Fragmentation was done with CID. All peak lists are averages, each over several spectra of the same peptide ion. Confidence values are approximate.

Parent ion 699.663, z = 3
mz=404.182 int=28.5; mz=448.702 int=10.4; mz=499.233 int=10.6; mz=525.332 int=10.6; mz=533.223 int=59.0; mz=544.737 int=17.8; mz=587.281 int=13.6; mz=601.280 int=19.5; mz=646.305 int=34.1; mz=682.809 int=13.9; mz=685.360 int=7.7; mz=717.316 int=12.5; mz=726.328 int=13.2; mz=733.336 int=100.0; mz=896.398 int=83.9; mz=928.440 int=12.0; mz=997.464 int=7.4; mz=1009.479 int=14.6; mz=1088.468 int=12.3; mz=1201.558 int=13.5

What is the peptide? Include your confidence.
KPSIVC[+57.0215]ENC[+57.0215]LYSLEGN[+0.9840]GR
Probability: 99%

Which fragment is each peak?
m/z 404.182: y4
m/z 533.223: y5
m/z 646.305: y6
m/z 733.336: y7
m/z 896.398: y8
m/z 448.702: y8++
m/z 1009.479: y9
m/z 525.332: b5
m/z 685.360: b6
m/z 928.440: b8
m/z 1088.468: b9
m/z 544.737: b9++
m/z 1201.558: b10
m/z 601.280: b10++
m/z 682.809: b11++
m/z 726.328: b12++
m/z 717.316: b12-H2O++

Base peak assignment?
It is y7 at m/z 733.336: the last 7 residues (SLEGNGR), charge 1+.

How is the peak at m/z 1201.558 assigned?
m/z 1201.558 is assigned as b10, that is, the first 10 residues (KPSIVCENCL), charge 1+.